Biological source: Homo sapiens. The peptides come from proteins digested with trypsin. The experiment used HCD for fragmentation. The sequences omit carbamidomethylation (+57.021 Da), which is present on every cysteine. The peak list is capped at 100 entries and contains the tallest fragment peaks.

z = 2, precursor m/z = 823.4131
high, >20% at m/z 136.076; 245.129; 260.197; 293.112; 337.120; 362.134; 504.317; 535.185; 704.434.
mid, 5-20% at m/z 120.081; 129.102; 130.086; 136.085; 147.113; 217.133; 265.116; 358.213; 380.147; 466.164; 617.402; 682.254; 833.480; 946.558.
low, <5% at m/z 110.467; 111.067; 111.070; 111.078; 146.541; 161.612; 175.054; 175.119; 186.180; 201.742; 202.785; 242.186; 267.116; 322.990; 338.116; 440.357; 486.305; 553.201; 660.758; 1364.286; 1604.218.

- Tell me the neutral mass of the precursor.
  The expression (m/z − 1.00728) × 2 evaluates to 1644.812 Da.

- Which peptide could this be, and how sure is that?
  {"[Acetyl]-MYESFIESLPFLK": "near certain, 99%"}

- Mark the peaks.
  120.081 is immonium F, 129.102 is y1-H2O, 130.086 is y1-NH3, 136.076 is immonium Y, 147.113 is y1, 217.133 is int PF-CO, 242.186 is y2-H2O, 245.129 is int PF, 260.197 is y2, 265.116 is int YE-CO, 293.112 is int YE, 337.120 is b2, 358.213 is int LPF, 362.134 is int YES-H2O, 380.147 is int YES, 466.164 is b3, 486.305 is y4-H2O, 504.317 is y4, 535.185 is b4-H2O, 553.201 is b4, 617.402 is y5, 682.254 is b5-H2O, 704.434 is y6, 833.480 is y7, 946.558 is y8

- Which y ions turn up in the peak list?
  y1, y2, y4, y5, y6, y7 and y8.

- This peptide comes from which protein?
  cAMP-dependent protein kinase type II-beta regulatory subunit (PRKAR2B, P31323), residues 266 to 278.

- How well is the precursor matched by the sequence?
  Theory gives m/z 823.4127; the error is then +0.4 ppm.